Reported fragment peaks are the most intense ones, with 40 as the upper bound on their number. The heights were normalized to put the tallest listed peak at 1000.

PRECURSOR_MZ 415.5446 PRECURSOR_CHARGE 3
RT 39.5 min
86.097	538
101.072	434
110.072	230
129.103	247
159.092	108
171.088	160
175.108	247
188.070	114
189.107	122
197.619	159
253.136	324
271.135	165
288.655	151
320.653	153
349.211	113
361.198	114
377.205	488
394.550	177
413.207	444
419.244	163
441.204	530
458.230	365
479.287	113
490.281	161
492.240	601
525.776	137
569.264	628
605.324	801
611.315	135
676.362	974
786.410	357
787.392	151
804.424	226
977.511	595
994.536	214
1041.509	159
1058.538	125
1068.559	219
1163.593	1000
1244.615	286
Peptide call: RM(ox)HQAIMRW
How sure: 99%
PTMs: oxidation on M2 | Formula: C53H85N19O12S2 | Calculated mass: 1243.6067 Da | Error: +4.3 ppm | Bonds covered: 5 of 8 | From protein: DNA-binding protein SMUBP-2 (IGHMBP2, P38935) | Residues: 443-451 | Residues whose order the peaks leave open: R1-H3, R8-W9
Ion assignments:
86.097	538 <immonium L/I>
101.072	434 <immonium Q>
110.072	230 <immonium H>
129.103	247 <?>
159.092	108 <immonium W>
171.088	160 <?>
175.108	247 <?>
188.070	114 <?>
189.107	122 <?>
197.619	159 <?>
253.136	324 <?>
271.135	165 <?>
288.655	151 <?>
320.653	153 <b5^2+>
349.211	113 <?>
361.198	114 <y2>
377.205	488 <b3-CH4SO>
394.550	177 <?>
413.207	444 <a3>
419.244	163 <?>
441.204	530 <b3>
458.230	365 <?>
479.287	113 <?>
490.281	161 <?>
492.240	601 <y3>
525.776	137 <?>
569.264	628 <b4>
605.324	801 <y4>
611.315	135 <?>
676.362	974 <y5>
786.410	357 <?>
787.392	151 <y6-NH3>
804.424	226 <y6>
977.511	595 <?>
994.536	214 <?>
1041.509	159 <?>
1058.538	125 <?>
1068.559	219 <?>
1163.593	1000 <?>
1244.615	286 <p>

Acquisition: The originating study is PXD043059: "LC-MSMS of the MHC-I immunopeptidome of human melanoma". Sample organism: Homo sapiens. Sample preparation did not include digestion with a protease. The instrument used was orbitrap.